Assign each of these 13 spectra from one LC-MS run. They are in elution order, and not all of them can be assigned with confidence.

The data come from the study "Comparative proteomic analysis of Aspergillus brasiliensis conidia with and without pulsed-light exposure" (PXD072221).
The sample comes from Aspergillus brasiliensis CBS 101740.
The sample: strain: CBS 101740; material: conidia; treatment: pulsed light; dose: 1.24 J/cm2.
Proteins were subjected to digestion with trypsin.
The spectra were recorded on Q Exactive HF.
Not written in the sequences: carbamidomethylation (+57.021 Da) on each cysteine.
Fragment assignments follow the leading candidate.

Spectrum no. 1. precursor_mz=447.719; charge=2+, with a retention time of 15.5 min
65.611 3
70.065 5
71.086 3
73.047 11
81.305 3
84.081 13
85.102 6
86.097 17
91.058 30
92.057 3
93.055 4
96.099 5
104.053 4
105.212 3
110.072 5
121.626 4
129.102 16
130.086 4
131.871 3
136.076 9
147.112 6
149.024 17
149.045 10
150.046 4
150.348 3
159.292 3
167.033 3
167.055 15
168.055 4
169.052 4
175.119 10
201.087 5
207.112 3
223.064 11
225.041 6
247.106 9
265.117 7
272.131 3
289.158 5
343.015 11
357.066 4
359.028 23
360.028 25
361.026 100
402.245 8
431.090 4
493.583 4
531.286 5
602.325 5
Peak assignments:
- y1, 175.119
- y2, 289.158
- y3, 402.245
- y4, 531.286
- y5, 602.325
- y2-NH3, 272.131
- a2, 265.117
- L/I immonium, 86.097
- Y immonium, 136.076
Candidates:
1) EYAEINR | probable
Molecular formula: C38H59N11O14; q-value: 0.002; From protein: Uncharacterized protein (ASPBRDRAFT_193969, A0A1L9UUE7); Protein positions: 1070-1076; Observed mass: 893.423 Da; Order not fixed by the main ion series: E1-Y2

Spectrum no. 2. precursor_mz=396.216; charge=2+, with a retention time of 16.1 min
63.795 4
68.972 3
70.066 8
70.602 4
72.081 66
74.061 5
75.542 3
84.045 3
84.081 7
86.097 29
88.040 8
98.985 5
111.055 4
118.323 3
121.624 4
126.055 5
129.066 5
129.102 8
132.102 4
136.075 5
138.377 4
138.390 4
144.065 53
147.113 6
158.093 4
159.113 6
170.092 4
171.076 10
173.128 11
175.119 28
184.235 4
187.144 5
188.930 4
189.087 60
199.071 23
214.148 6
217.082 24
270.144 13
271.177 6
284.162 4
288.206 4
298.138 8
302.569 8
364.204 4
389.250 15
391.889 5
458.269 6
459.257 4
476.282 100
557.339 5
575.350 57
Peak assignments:
- y1, 175.119
- y2, 288.206
- y3, 389.250
- y4, 476.282
- y5, 575.350
- b2, 217.082
- y1-NH3, 158.093
- y2-NH3, 271.177
- y4-H2O, 458.269
- y4-NH3, 459.257
- y5-H2O, 557.339
- b2-H2O, 199.071
- b3-H2O, 298.138
- a1, 88.040
- a2, 189.087
- V immonium, 72.081
- T immonium, 74.061
- L/I immonium, 86.097
Candidates:
1) DTVSTLR | probable
Molecular formula: C32H58N10O13; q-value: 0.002; From protein: NmrA-like domain-containing protein (ASPBRDRAFT_208055, A0A1L9UF33); Protein positions: 67-73; Observed mass: 790.417 Da; Order not fixed by the main ion series: D1-T2

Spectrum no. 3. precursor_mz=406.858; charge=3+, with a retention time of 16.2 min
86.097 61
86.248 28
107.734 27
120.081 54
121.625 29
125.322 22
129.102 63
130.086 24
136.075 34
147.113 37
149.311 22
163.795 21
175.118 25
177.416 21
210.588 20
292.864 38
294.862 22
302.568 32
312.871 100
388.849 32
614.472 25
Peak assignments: none
Candidates: none found
Observed mass: 1217.552 Da

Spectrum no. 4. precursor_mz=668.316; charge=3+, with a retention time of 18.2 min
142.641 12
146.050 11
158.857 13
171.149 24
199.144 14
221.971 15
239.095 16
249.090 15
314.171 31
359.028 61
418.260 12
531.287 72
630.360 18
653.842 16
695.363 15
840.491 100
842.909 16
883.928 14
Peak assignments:
- y5, 531.287
- y6, 630.360
- y8, 840.491
- y13 2+, 653.842
- int TM[+15.9949], 249.090
Candidates:
1) STM[+15.9949]TEMGQSGHPLVPGTTR | unlikely
2) STMTEM[+15.9949]GQSGHPLVPGTTR | unlikely
Observed mass: 2001.926 Da

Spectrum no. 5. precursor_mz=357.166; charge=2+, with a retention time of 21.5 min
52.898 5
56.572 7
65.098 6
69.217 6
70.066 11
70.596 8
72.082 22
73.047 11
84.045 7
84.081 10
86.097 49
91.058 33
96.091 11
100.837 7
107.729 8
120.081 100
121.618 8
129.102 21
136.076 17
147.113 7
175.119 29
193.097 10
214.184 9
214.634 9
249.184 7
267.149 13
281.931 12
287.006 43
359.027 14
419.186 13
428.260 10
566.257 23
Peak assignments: none
Candidates: unidentified
Observed mass: 712.317 Da

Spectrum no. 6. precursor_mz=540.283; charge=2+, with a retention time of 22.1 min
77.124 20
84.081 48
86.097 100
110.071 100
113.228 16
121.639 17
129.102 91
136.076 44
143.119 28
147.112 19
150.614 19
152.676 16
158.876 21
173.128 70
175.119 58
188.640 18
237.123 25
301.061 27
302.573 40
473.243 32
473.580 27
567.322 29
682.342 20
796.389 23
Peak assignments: none
Candidates: none found
Observed mass: 1078.551 Da

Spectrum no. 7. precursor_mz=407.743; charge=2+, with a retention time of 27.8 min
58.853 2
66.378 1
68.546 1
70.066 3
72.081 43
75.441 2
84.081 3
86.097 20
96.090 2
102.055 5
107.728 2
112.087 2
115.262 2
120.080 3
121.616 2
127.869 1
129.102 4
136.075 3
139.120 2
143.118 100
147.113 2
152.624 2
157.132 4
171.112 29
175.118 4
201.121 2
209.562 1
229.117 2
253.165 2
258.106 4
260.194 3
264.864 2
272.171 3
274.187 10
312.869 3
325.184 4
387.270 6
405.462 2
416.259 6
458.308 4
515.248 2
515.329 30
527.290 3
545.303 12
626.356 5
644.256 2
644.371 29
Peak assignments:
- y2, 274.187
- y3, 387.270
- y4, 458.308
- y5, 515.329
- y6, 644.371
- b2, 171.112
- y6-H2O, 626.356
- a2, 143.118
- int VE-CO, 201.121
- int VE, 229.117
- int EGA, 258.106
- V immonium, 72.081
- L/I immonium, 86.097
- E immonium, 102.055
- R-NH3 immonium, 112.087
Candidates:
1) AVEGAIRV | probable
Molecular formula: C35H63N11O11; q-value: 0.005; From protein: 60S ribosomal protein L7A (ASPBRDRAFT_73682, A0A1L9UNP3); Protein positions: 435-442; Observed mass: 813.471 Da; Order not fixed by the main ion series: A1-V2, R7-V8

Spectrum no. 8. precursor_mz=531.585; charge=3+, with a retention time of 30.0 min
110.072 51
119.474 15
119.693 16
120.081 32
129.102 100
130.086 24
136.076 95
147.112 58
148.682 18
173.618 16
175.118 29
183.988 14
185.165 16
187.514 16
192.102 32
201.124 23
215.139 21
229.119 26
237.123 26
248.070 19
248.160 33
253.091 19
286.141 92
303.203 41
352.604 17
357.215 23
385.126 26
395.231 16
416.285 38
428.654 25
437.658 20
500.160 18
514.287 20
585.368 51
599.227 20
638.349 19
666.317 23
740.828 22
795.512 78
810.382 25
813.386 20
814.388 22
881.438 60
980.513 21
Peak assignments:
- y1, 147.112
- y2, 248.160
- y3, 395.231
- y6, 638.349
- y9, 881.438
- y10, 980.513
- b2, 229.119
- y1-H2O, 129.102
- y1-NH3, 130.086
- a2, 201.124
- int DSCH, 500.160
- H immonium, 110.072
- F immonium, 120.081
Candidates:
1) IDSCHVGADGSVFTK | confident
Molecular formula: C67H105N19O24S; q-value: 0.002; From protein: Phosphotransferase (ASPBRDRAFT_37727, A0A1L9UUM8); Protein positions: 408-422; Observed mass: 1591.733 Da; Order not fixed by the main ion series: I1-D2, S3-H5, G7-D9, G10-V12

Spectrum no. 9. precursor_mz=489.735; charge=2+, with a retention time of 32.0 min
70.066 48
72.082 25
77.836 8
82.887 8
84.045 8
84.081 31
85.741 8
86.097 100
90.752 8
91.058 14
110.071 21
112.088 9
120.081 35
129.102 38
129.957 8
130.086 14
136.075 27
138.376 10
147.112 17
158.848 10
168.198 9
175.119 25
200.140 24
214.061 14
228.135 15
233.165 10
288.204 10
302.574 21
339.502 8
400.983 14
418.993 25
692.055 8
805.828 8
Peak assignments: none
Candidates: unknown
Observed mass: 977.455 Da

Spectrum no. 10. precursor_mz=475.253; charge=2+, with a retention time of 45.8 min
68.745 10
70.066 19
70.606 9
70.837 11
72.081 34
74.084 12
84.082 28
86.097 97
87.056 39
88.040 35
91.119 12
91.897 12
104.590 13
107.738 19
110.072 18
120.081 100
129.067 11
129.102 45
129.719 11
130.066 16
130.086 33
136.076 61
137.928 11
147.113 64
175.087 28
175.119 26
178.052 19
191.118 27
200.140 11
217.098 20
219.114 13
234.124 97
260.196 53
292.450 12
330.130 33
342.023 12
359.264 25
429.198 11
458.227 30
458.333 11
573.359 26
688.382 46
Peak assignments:
- y1, 147.113
- y2, 260.196
- y3, 359.264
- y4, 458.333
- y5, 573.359
- y6, 688.382
- y1-H2O, 129.102
- y1-NH3, 130.086
- a1, 87.056
- a2, 234.124
- int DDV, 330.130
- int DDVV, 429.198
- V immonium, 72.081
- K-NH3 immonium, 84.082
- L/I immonium, 86.097
- D immonium, 88.040
- F immonium, 120.081
Candidates:
1) NFDDVVLK | confident
Molecular formula: C43H68N10O14; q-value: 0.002; From protein: protein disulfide-isomerase (ASPBRDRAFT_58245, A0A1L9U943); Protein positions: 28-35; Observed mass: 948.491 Da; Order not fixed by the main ion series: N1-F2

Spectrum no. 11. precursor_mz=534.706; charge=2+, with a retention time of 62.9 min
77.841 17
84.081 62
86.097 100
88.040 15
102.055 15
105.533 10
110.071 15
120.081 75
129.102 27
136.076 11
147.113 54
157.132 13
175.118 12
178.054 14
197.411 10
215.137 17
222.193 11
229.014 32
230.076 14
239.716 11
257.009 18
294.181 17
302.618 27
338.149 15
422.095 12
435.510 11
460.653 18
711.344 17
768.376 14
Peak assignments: none
Candidates: no confident match
Observed mass: 1067.397 Da

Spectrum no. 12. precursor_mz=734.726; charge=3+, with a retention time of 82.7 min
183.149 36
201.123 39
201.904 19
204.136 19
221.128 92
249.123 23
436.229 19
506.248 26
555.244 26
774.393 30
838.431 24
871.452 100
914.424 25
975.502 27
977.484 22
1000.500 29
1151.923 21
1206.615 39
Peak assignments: none
Candidates: none found
Observed mass: 2201.156 Da

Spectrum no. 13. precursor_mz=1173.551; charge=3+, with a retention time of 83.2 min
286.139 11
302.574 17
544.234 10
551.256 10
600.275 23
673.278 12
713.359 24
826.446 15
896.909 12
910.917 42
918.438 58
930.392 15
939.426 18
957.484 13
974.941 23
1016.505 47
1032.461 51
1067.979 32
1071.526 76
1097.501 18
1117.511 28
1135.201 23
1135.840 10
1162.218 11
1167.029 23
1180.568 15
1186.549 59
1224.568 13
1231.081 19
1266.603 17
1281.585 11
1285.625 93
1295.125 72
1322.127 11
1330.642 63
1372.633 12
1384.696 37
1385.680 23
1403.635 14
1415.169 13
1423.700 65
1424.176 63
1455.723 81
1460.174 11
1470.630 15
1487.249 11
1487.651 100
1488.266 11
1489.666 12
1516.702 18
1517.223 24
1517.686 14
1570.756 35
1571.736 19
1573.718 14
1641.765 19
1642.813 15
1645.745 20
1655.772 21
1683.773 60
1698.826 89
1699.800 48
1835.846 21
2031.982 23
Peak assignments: none
Candidates: unidentified
Observed mass: 3517.631 Da